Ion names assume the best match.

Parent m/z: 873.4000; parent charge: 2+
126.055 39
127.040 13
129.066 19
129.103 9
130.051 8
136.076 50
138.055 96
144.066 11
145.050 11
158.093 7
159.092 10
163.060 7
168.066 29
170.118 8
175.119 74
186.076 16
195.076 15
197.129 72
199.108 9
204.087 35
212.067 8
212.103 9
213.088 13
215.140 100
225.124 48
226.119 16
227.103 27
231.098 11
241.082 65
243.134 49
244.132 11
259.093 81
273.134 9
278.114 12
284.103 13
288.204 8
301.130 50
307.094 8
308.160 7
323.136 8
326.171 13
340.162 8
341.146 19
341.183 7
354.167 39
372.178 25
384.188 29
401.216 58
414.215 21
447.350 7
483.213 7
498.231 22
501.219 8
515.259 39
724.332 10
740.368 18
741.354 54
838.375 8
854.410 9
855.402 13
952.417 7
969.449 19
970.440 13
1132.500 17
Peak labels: 175.119 (y1 +R), 401.216 (y3 +PE), 515.259 (y4 +N), 741.354 (y6 +PQ(deam)), 855.402 (y7 +N), 969.449 (y8 +N), 1132.500 (y9 +Y), 243.134 (b2 +EI), 372.178 (b3 +E), 501.219 (b4 +E), 158.093 (y1-17), 384.188 (y3-17), 498.231 (y4-17), 724.332 (y6-17), 838.375 (y7-17), 952.417 (y8-17), 225.124 (b2-18), 354.167 (b3-18), 483.213 (b4-18), 215.140 (a2), 199.108 (int(PQ(deam)-28)), 212.103 (int(NP)), 227.103 (int(PQ(deam))), 231.098 (int(EE-28)), 241.082 (int(EE-18)), 259.093 (int(EE)), 278.114 (int(YN)), 341.146 (int(NPQ(deam))), 136.076 (immonium Y)
Peptide matches:
  EIEELYNNPQ(deam)NPER (confidence 90%)
  EIEELYNN(deam)PQNPER (confidence 5%)
Modified residues: deamidation on Q10
Theoretical neutral mass: 1744.7904 Da
Bonds covered: 10 of 13
Protein: Maltase-glucoamylase (MGAM, O43451)
Organism: Homo sapiens
Measured neutral mass: 1744.785 Da
Stretches of unproven order: E1-I2, P9-Q10, P12-E13

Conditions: Sample from Homo sapiens. Experimental condition: material: urinary exosomes. Digested with trypsin. The peptide ions were fragmented by HCD.